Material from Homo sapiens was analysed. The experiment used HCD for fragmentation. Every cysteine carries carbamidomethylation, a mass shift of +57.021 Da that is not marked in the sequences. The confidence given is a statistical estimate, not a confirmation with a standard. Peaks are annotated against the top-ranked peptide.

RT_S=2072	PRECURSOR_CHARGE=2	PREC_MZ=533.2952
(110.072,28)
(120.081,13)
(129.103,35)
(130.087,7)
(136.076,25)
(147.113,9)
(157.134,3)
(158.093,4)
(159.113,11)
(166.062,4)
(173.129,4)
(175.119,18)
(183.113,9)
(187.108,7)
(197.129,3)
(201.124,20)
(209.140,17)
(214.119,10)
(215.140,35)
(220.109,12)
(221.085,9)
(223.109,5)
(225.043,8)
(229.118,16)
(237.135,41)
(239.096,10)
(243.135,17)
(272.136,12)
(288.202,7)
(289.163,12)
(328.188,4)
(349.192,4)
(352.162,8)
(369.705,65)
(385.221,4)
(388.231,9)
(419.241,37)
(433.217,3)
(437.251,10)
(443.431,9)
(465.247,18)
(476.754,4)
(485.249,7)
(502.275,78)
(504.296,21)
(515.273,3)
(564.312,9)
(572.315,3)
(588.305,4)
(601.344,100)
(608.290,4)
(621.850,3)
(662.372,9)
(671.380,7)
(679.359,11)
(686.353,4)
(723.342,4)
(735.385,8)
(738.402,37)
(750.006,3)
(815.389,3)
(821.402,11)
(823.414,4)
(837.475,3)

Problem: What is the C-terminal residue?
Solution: R = arginine.

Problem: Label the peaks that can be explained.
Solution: 175.119 = y1+ | 289.163 = y3+ | 388.231 = y4+ | 502.275 = y5+ | 601.344 = y6+ | 738.402 = y7+ | 369.705 = y7++ | 837.475 = y8+ | 419.241 = y8++ | 476.754 = y9++ | 229.118 = b2+ | 328.188 = b3+ | 465.247 = b4+ | 564.312 = b5+ | 158.093 = y1-NH3+ | 272.136 = y3-NH3+ | 485.249 = y5-NH3+ | 201.124 = a2+ | 437.251 = a4+ | 209.140 = int. VH-CO | 214.119 = int. VN | 237.135 = int. VH | 352.162 = int. DVH | 110.072 = imm. H

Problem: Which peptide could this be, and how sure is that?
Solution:
* LDVHVNVGGR: very high, 99%